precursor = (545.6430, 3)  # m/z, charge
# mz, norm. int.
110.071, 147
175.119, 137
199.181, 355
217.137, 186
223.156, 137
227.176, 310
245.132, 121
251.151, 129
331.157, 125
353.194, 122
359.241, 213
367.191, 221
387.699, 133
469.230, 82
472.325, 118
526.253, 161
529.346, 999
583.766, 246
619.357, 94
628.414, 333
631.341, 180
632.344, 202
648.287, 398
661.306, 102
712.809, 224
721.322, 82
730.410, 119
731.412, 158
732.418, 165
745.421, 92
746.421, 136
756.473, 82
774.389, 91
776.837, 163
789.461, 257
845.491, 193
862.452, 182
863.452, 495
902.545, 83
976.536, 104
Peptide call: RLPN(deam)NHIGISFIPR - 0.20; else RLPNN(deam)HIGISFIPR - 0.15; else other - 0.65
Positional isomers that this scan does not fully resolve.
Precursor neutral mass: 1633.907 Da
Identified fragments for the first candidate:
110.071: imm H
175.119: y1
367.191: b6 2+
619.357: y5
789.461: y7
902.545: y8

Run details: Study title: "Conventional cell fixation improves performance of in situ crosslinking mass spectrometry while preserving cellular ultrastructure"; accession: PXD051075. The study covers Escherichia coli and Homo sapiens. Experimental condition: strain: A549; material: cells; treatment: no fixation; dose: 1 mM labeling reagent; time: 30 min labeling; medium: Ham's F-12K with 10% FBS. Enzyme: trypsin. Instrument = Orbitrap Eclipse; fragmentation = HCD.